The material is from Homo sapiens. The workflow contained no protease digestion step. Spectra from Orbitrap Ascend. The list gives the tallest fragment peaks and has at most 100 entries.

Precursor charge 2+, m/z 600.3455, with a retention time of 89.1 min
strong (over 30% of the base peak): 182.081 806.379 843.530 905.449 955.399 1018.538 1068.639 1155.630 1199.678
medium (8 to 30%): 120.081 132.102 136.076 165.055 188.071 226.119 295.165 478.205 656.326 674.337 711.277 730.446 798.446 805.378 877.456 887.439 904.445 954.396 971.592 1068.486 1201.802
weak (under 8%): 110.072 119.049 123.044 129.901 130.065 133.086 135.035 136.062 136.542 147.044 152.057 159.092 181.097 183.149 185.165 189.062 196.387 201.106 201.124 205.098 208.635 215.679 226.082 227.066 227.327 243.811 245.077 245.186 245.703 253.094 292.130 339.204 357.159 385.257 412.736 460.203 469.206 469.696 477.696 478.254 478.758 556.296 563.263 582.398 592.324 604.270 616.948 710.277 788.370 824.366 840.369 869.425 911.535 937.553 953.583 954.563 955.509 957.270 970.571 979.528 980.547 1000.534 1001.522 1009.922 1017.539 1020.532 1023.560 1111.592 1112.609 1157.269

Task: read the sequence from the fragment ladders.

Precursor m/z 600.3455, charge 2+, neutral mass 1198.676 Da.

y ladder as read from the C-terminus, with water plus a proton (19.018) as the base:
y1 132.102: +113.084 = L/I
y2 245.186: +113.084 = L/I
y(n) 730.446: +485.260 = a stretch that the mass alone does not identify
y(n) 843.530: +113.084 = L/I
y(n) 971.592: +128.062 = Q
y(n) 1068.639: +97.047 = P
Beyond the last y ion, up to the whole peptide (MH+): 131.04 = M

The b ions, taken from the N-terminus, build up from a proton (1.007):
b(n) 357.159: +356.152 = a stretch that the mass alone does not identify
b(n) 955.509: +598.350 = a stretch that the mass alone does not identify
From the last b ion to the whole peptide (MH+ - H2O): 226.16 = tentatively L/I + L/I

Result: MPQL[485.260]LL, incomplete where a mass is shown. Leu and Ile weigh the same, so both are written L.

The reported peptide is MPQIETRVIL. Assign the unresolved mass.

ETRV accounts for the 485.260 gap (calc. 485.260).
Peptide mass: 1198.674 Da (calculated).

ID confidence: 99%
Ions assigned: 132.102 -> y1 | 201.106 -> a2 | 245.186 -> y2 | 357.159 -> b3 | 478.254 -> b8^2+ | 730.446 -> y6 | 843.530 -> y7 | 953.583 -> y8-H2O | 954.563 -> y8-NH3 | 955.509 -> b8 | 971.592 -> y8 | 1068.639 -> y9 | 1199.678 -> parent
Likely interfering peptide: KTDDLTMVLY, charge 2, m/z 599.81; its peaks: 182.081 -> y1 | 295.165 -> y2 | 460.203 -> b4 | 674.337 -> b6 | 805.378 -> b7 | 904.445 -> b8